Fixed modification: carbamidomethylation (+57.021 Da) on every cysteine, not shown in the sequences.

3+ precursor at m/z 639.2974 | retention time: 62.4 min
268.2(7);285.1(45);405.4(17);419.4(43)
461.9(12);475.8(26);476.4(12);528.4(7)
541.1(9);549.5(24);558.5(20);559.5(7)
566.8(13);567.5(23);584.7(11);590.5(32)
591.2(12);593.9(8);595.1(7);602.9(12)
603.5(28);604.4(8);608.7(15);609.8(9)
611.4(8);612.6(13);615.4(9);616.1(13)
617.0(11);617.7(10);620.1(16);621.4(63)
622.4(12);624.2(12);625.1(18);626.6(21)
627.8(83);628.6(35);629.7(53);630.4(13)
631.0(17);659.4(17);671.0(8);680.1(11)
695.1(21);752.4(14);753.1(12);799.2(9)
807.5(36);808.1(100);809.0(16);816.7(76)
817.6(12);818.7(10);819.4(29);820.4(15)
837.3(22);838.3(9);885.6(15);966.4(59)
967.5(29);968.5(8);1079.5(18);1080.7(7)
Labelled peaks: y6 = 659.4, y7 = 819.4, y8 = 966.4, y9 = 1079.5, y12++ = 695.1, y13++ = 752.4, y14++ = 816.7, b2 = 285.1, b4 = 528.4, b7 = 837.3, b7++ = 419.4, b8++ = 475.8, b9++ = 549.5, b10++ = 629.7, b11++ = 680.1, b15++ = 885.6, y14-H2O++ = 807.5, b2-NH3 = 268.2, b11-H2O++ = 671.0, y15+++ or b15+++ = 590.5, y7 13C = 820.4, b7 13C = 838.3, y8 13C = 967.5, y9 13C = 1080.7
Putative peptide: FHQDDGHIFCTPSQVK (0.99)
Chemical formula: C84H122N24O26S
Monoisotopic mass: 1914.8683 Da
Mass error: +1.1 ppm
Share of listed intensity explained: 46%
Bond coverage: 9 of 15
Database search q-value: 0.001
Taxon: Saccharomyces cerevisiae
Precursor neutral mass: 1914.870 Da
Residues the ladder does not order: F1-H2, D5-H7, P12-V15

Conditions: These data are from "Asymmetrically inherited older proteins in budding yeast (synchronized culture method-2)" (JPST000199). organism=Saccharomyces cerevisiae. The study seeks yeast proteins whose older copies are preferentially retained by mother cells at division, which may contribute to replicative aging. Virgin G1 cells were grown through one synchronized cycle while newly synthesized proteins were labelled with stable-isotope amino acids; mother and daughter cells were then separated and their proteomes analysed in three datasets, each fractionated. Recorded for this sample: run type: fraction series; material: mother cells; time: one synchronized cell cycle from virgin G1 cells; fraction: 13. The digesting enzyme was trypsin. The mass spectrometer used for acquisition was LTQ Orbitrap. Fragment m/z values are accurate only to about 0.5.